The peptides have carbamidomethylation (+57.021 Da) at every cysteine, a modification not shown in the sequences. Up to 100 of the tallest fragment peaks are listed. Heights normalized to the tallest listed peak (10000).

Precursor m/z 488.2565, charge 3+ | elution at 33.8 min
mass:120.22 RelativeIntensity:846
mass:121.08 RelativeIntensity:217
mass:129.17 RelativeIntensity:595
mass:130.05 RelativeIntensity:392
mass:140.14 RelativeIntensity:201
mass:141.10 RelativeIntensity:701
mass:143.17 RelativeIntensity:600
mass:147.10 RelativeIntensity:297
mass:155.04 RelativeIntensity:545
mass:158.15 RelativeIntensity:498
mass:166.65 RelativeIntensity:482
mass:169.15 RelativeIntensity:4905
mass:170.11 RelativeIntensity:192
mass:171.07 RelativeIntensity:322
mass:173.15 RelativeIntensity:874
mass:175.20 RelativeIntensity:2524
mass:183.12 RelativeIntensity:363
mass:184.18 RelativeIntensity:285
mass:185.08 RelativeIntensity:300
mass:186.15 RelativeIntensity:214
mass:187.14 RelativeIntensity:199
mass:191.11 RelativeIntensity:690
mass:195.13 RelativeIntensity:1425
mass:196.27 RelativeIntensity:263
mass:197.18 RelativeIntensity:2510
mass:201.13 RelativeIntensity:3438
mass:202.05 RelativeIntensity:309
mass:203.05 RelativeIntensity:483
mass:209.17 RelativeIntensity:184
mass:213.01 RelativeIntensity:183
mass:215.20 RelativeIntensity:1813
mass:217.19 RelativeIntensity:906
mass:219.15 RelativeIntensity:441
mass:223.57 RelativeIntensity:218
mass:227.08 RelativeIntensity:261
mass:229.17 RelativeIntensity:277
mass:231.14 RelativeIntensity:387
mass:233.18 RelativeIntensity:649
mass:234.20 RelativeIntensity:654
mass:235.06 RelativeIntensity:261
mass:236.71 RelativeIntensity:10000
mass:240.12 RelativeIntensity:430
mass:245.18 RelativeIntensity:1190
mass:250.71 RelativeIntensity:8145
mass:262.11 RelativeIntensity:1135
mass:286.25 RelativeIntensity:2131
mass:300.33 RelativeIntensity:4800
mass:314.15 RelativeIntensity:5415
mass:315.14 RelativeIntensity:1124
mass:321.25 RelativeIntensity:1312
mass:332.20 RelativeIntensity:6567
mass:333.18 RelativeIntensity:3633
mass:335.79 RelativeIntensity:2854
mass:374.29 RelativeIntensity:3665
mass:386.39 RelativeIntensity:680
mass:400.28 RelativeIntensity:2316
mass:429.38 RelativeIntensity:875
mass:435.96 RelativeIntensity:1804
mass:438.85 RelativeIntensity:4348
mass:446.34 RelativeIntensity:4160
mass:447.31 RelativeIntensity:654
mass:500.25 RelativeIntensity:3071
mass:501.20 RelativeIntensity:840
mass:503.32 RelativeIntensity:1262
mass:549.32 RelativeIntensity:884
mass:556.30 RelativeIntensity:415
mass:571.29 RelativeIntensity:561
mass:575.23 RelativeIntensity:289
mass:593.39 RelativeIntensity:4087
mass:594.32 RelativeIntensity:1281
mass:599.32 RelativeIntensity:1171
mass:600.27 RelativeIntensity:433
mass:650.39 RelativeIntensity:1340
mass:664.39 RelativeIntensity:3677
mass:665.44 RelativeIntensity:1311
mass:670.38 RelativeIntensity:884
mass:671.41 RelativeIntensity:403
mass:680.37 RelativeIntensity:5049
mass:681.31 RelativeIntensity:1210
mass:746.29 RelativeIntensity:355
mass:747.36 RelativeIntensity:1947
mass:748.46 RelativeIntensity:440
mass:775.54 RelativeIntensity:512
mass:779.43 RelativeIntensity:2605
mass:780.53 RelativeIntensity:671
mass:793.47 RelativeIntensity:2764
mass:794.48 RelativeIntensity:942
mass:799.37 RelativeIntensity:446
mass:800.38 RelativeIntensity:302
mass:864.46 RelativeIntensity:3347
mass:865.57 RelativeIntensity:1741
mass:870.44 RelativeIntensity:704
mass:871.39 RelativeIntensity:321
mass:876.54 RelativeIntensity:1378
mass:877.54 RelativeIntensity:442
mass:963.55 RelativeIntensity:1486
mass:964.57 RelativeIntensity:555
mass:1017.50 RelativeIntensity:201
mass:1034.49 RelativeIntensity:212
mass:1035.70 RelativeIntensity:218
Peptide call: HGHPAVAEAFLASR
Match confidence: confident, 99%
Mods: none
Chemical formula: C65H99N21O18
Error: -0.0 ppm
Source protein: Acyl-CoA dehydrogenase (MSMEG_1387, A0QS85)
Location: 509-522
Organism: Mycolicibacterium smegmatis
Observed mass: 1461.748 Da
Peak assignments:
| m/z | ion |
|---|---|
| 250.71 | b5²⁺ |
| 332.20 | b3 |
| 314.15 | b3-H2O |
| 300.33 | b6²⁺ |
| 446.34 | y4 |
| 593.39 | y5 |
| 664.39 | y6 |
| 333.18 | y3 |
| 864.46 | y8 |
| 500.25 | b5 |
| 335.79 | b7²⁺ |
| 793.47 | y7 |
| 175.20 | y1 |
| 400.28 | b8²⁺ |
| 215.20 | b4²⁺ |
| 435.96 | b9²⁺ |
| 865.57 | y8 isotope |
| 963.55 | y9 |
| 195.13 | b2 |
| 665.44 | y6 isotope |
| 594.32 | y5 isotope |
| 245.18 | y2-NH3 |
| 599.32 | b6 |
| 262.11 | y2 |
| 794.48 | y7 isotope |
| 670.38 | b7 |
| 429.38 | b4 or y4-NH3 |
| 120.22 | Imm-F |
| 501.20 | b5 isotope |
| 870.44 | b9 |
| 447.31 | y4 isotope |
| 964.57 | y9 isotope |
| 799.37 | b8 |
| 600.27 | b6 isotope |
| 671.41 | b7 isotope |
| 871.39 | b9 isotope |
| 1017.50 | b10 |

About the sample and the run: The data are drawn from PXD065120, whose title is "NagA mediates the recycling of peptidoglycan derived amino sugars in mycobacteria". Derived from Mycolicibacterium smegmatis. Sample conditions: material: whole cells; medium: Middlebrook 7H9; time: mid-exponential phase (OD600 0.8); genotype: wild type. Digest: trypsin. What were the spectra measured on? Orbitrap Fusion. Low-resolution MS/MS; allow 0.5 m/z on fragment masses.